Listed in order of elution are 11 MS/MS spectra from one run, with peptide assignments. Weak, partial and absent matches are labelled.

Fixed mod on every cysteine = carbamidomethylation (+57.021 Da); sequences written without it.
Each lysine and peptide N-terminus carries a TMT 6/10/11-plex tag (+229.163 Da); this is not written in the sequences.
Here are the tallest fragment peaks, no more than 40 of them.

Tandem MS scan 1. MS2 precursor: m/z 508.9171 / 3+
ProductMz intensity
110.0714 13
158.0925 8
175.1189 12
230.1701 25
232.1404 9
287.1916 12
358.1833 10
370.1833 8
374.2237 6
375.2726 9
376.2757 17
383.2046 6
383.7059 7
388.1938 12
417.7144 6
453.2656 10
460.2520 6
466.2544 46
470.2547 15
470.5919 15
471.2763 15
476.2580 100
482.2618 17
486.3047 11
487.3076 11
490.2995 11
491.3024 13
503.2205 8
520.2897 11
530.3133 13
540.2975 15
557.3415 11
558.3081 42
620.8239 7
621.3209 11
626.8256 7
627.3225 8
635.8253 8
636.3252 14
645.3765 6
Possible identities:
* GPSSPLRDSS(+79.97)GR 60%
* GPSSPLRDS(+79.97)SGR 35%
The site of the modification is ambiguous.
Labelled peaks for the first candidate:
ion	m/z
y1-NH3	158.0925
y1	175.1189
whole tag	230.1701
y2	232.1404
b1	287.1916
y4-H3PO4	388.1938
b3-H2O	453.2656
b3	471.2763
p-H3PO4^3	476.2580
internal-PSSPL	482.2618
y5-H3PO4	503.2205
b8^2	520.2897
a4	530.3133
b4-H2O	540.2975
b4	558.3081
b11-H3PO4^2	626.8256
b11-H3PO4^2 13C	627.3225

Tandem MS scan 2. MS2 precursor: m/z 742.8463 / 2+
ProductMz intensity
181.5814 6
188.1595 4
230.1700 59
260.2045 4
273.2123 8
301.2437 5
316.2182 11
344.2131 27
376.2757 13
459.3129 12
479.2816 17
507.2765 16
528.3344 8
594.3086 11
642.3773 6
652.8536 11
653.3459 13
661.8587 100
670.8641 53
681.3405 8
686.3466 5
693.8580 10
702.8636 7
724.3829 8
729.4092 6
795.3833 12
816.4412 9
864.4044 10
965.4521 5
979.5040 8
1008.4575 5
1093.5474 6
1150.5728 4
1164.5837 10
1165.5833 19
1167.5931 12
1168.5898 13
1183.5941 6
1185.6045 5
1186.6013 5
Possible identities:
* NYSSNS(+79.97)M(+15.99)K 90%
* NYSS(+79.97)NSM(+15.99)K 10%
The site of the modification is ambiguous.
Labelled peaks for the first candidate:
ion	m/z
whole tag	230.1700
a1	316.2182
b1	344.2131
y1	376.2757
y2-CH4SO	459.3129
a2	479.2816
b2	507.2765
b3	594.3086
a4	653.3459
b4	681.3405
p-H3PO4^2	693.8580
b5	795.3833
b6-H3PO4	864.4044

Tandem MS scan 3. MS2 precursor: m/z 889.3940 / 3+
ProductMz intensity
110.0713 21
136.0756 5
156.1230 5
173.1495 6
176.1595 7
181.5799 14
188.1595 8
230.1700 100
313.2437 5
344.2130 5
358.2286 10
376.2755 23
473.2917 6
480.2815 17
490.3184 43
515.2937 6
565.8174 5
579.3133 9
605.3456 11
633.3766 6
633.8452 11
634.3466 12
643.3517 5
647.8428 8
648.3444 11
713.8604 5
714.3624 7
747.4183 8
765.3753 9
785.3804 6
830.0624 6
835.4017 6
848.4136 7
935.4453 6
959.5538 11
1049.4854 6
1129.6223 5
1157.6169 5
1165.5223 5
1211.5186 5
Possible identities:
* GHNENQSYY(+79.97)QSTHNSSM(+15.99)K 15%
* GHNENQSY(+79.97)YQSTHNSSM(+15.99)K 10%
* GHNENQSYYQSTHNS(+79.97)SM(+15.99)K 10%
* GHNENQSYYQSTHNSS(+79.97)M(+15.99)K 5%
The site of the modification is ambiguous.
Labelled peaks for the first candidate:
ion	m/z
imm H	110.0713
imm Y	136.0756
whole tag	230.1700
y1	376.2755
y4-CH4SO	633.3766
y5-CH4SO	747.4183

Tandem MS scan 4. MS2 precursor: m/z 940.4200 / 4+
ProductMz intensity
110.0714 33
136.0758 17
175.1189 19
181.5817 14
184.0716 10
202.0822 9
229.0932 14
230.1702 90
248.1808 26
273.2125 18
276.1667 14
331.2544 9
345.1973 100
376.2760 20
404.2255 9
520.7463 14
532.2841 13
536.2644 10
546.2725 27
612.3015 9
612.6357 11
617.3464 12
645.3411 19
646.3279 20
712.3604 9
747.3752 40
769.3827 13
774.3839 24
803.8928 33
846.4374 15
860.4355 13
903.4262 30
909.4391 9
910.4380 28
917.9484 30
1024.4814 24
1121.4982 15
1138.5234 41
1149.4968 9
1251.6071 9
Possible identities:
* NS(+79.97)NVEEHLRNNSIDM(+15.99)NNSNINNYTNQQTR 75%
* NSNVEEHLRNNS(+79.97)IDM(+15.99)NNSNINNYTNQQTR 10%
* NSNVEEHLRNNSIDM(+15.99)NNS(+79.97)NINNYTNQQTR 5%
The site of the modification is ambiguous.
Labelled peaks for the first candidate:
ion	m/z
imm H	110.0714
imm Y	136.0758
y1	175.1189
whole tag	230.1702
y2	276.1667
y3	404.2255
y4	532.2841
y5	646.3279
y6	747.3752
y7	910.4380
y8	1024.4814
y9-NH3	1121.4982
y9	1138.5234
y10	1251.6071

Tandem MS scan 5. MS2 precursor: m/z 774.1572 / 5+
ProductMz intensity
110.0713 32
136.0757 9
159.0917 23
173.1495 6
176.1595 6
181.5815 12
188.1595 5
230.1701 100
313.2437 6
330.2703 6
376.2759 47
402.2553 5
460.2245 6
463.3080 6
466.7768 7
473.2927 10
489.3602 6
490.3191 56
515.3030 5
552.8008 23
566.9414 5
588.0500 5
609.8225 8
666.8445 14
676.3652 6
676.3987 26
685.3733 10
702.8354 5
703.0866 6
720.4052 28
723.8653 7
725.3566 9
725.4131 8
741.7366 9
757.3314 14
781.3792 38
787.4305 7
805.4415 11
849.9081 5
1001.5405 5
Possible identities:
* SKEEGDNNNDHYKEEES(+79.97)CEEWNK 65%
* SKEEGDNNNDHY(+79.97)KEEESCEEWNK 30%
The site of the modification is ambiguous.
Labelled peaks for the first candidate:
ion	m/z
imm H	110.0713
imm Y	136.0757
imm W	159.0917
whole tag	230.1701
y1	376.2759
b3^2	402.2553
b4^2	466.7768
y2-NH3	473.2927
y2	490.3191
b6^2	552.8008
b11^3	566.9414
b7^2	609.8225
b8^2	666.8445
y3	676.3987
b9^2	723.8653
b10^2	781.3792
y4-H2O	787.4305
y4	805.4415
b11^2	849.9081

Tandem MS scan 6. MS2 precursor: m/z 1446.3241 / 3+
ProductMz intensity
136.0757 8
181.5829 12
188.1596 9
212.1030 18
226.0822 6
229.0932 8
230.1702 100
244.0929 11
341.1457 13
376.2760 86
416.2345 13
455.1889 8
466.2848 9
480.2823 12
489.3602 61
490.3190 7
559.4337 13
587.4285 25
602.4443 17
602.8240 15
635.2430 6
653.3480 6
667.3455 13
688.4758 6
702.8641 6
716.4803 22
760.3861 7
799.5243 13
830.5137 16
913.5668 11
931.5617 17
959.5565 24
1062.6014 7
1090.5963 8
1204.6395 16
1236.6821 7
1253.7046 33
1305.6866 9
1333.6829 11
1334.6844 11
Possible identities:
* KENEMNEANNNEDNYS(+79.97)DENNIPNENM(+15.99)NIIK 70%
* KENEMNEANNNEDNY(+79.97)SDENNIPNENM(+15.99)NIIK 20%
The site of the modification is ambiguous.
Labelled peaks for the first candidate:
ion	m/z
imm Y	136.0757
internal-PN	212.1030
internal-EN-H2O	226.0822
internal-NN	229.0932
whole tag	230.1702
internal-EN	244.0929
internal-PNE	341.1457
y1	376.2760
internal-PNEN	455.1889
b4^2	480.2823
y2	489.3602
a1	559.4337
b1	587.4285
y3	602.4443
b6^2	602.8240
b7^2	667.3455
a2	688.4758
b8^2	702.8641
y5-CH4SO	799.5243
b3	830.5137
y6-CH4SO	913.5668
a4	931.5617
b4	959.5565
a5	1062.6014
b5	1090.5963
b6	1204.6395
y9-CH4SO	1253.7046
a7	1305.6866
b7	1333.6829
b7 13C	1334.6844

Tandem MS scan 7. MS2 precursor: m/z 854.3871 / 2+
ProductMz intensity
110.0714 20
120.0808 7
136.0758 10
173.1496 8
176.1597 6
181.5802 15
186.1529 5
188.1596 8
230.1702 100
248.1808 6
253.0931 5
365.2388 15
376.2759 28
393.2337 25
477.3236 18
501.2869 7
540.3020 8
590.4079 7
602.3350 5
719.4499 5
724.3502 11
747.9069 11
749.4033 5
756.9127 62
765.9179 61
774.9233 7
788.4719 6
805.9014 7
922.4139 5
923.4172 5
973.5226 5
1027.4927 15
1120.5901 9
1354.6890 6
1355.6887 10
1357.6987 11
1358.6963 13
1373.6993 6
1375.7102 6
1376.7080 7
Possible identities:
* YFS(+79.97)DS(+79.97)EITK 99%
Labelled peaks:
ion	m/z
imm F	120.0808
imm Y	136.0758
whole tag	230.1702
a1	365.2388
y1	376.2759
b1	393.2337
y2	477.3236
b2	540.3020
y3	590.4079
y4	719.4499
b4-H3PO4	724.3502
y5-H3PO4	788.4719

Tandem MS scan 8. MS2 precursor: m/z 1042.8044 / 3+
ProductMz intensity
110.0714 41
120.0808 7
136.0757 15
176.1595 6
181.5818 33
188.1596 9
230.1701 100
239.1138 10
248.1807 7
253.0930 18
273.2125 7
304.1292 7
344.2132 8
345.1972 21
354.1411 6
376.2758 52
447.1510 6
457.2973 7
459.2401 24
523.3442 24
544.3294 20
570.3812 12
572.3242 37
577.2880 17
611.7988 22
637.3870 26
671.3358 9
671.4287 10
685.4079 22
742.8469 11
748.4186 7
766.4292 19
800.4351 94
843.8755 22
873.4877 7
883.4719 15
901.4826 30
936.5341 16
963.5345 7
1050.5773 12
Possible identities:
* DNLLDTHDS(+79.97)FDSDYENGLENFK 98%
Labelled peaks:
ion	m/z
imm H	110.0714
imm F	120.0808
imm Y	136.0757
whole tag	230.1701
internal-TH	239.1138
internal-HD	253.0930
b1	345.1972
internal-DTH	354.1411
y1	376.2758
b2	459.2401
y2	523.3442
a3	544.3294
b3	572.3242
b8^2	577.2880
b9-H3PO4^2	611.7988
y3	637.3870
b4	685.4079
b11-H3PO4^2	742.8469
y4-H2O	748.4186
y4	766.4292
b5	800.4351
b13-H3PO4^2	843.8755
a6	873.4877
b6-H2O	883.4719
b6	901.4826
y6	936.5341
y7	1050.5773

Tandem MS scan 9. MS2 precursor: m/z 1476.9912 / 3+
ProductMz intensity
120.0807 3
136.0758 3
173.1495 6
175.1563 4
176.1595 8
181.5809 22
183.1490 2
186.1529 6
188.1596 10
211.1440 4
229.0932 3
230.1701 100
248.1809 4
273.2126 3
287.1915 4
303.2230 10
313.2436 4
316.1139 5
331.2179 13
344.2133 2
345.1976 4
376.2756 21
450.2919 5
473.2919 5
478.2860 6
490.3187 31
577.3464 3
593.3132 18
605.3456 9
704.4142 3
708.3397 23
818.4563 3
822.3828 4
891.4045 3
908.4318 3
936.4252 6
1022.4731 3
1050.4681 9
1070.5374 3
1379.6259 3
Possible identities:
* TFDDNNNLTDNT(+79.97)PLINRLNDENNEFS(+79.97)SNNVDNK 35%
* TFDDNNNLTDNT(+79.97)PLINRLNDENNEFSS(+79.97)NNVDNK 35%
* TFDDNNNLTDNTPLINRLNDENNEFS(+79.97)S(+79.97)NNVDNK 15%
The site of the modification is ambiguous.
Labelled peaks for the first candidate:
ion	m/z
imm F	120.0807
internal-PL-CO	183.1490
internal-PL	211.1440
internal-NN	229.0932
whole tag	230.1701
a1	303.2230
b1	331.2179
y1	376.2756
a2	450.2919
y2-NH3	473.2919
b2	478.2860
y2	490.3187
b3	593.3132
y3	605.3456
y4	704.4142
b4	708.3397
y5	818.4563
b5	822.3828
a6	908.4318
b6	936.4252
a7	1022.4731
b7	1050.4681
b10	1379.6259

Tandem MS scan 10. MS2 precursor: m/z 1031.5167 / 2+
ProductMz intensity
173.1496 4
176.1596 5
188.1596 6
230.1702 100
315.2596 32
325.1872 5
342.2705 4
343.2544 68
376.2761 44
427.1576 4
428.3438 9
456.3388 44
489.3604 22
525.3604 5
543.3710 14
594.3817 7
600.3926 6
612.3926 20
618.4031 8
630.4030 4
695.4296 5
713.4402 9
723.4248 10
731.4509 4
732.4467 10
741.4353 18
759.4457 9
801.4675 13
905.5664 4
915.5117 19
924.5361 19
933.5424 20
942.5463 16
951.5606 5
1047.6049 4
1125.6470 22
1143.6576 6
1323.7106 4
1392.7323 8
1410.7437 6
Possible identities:
* LLSS(+79.97)EPINS(+79.97)NEIK 98%
Labelled peaks:
ion	m/z
whole tag	230.1702
a1	315.2596
internal-PIN	325.1872
b1	343.2544
y1	376.2761
a2	428.3438
b2	456.3388
y2	489.3604
b3-H2O	525.3604
b3	543.3710
y3-H2O	600.3926
b4-H3PO4	612.3926
y3	618.4031
y4	732.4467
b5-H3PO4	741.4353
y5-H3PO4	801.4675
y6-H3PO4	915.5117
y8-H3PO4	1125.6470

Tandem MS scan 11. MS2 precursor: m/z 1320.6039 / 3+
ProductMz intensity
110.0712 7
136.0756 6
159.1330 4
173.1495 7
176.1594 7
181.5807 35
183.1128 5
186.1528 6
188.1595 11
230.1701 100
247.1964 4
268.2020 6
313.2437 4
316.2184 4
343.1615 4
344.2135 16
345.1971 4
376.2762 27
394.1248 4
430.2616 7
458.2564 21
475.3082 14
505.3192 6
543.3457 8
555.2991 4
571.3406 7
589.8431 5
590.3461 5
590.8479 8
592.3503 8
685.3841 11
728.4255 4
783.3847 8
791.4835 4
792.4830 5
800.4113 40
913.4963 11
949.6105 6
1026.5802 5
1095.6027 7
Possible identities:
* NNLNDLLS(+79.97)LEYDDVDVDS(+79.97)NEDNDKSEK 55%
* NNLNDLLS(+79.97)LEY(+79.97)DDVDVDSNEDNDKSEK 30%
* NNLNDLLSLEY(+79.97)DDVDVDS(+79.97)NEDNDKSEK 10%
The site of the modification is ambiguous.
Labelled peaks for the first candidate:
ion	m/z
imm Y	136.0756
whole tag	230.1701
a1	316.2184
internal-LND	343.1615
b1	344.2135
y1	376.2762
internal-YDD	394.1248
a2	430.2616
b2	458.2564
y4^2	475.3082
y2	505.3192
a3	543.3457
b3	571.3406
y6^2	589.8431
y6^2 13C	590.3461
y3	592.3503
b4	685.3841
b5-NH3	783.3847
b5	800.4113
b6	913.4963
y4	949.6105
b7	1026.5802
b8-H3PO4	1095.6027

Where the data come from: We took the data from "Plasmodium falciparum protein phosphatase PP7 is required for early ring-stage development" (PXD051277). Organism of origin: Plasmodium falciparum 3D7. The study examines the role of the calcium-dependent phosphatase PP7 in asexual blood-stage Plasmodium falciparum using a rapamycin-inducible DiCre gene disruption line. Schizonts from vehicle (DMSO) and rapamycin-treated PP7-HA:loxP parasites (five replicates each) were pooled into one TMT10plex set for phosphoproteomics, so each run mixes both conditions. The proteins had been digested by trypsin. Instrument used: Orbitrap Eclipse. Fragmentation used: HCD.